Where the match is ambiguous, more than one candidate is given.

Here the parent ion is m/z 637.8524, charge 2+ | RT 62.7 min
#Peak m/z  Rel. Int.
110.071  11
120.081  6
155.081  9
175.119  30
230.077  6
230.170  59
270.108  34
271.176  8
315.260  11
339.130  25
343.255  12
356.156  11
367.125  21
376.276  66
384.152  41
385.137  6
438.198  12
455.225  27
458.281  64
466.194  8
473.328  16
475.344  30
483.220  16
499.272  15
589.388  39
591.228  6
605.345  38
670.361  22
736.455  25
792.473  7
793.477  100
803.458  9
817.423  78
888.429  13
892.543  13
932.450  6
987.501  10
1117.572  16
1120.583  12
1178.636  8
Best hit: [TMT6plex]-IDPDMSVLR [0.99]
PTMs: a TMT 6/10/11-plex tag on the N-terminus
Explained intensity: 37%
Bonds covered: 6 of 8
Precursor neutral mass: 1273.690 Da
Residues whose order the peaks leave open: P3-D4, M5-S6
Ion assignments: 175.119 is y1+, 230.170 is cleaved tag, 271.176 is y2-NH3+, 315.260 is a1+, 343.255 is b1+, 458.281 is b2+, 605.345 is y5+, 670.361 is b4+, 817.423 is y7+, 888.429 is b6+, 932.450 is y8+, 987.501 is b7+

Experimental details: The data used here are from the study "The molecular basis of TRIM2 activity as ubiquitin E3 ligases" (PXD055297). The study covers Homo sapiens and Mus musculus. Conditions of this sample: method: TMT isobaric labelling, high pH reversed-phase fractionation, nanoLC-MS/MS DDA; fraction: fraction 10. Digestion: trypsin. Fragmentation technique: HCD.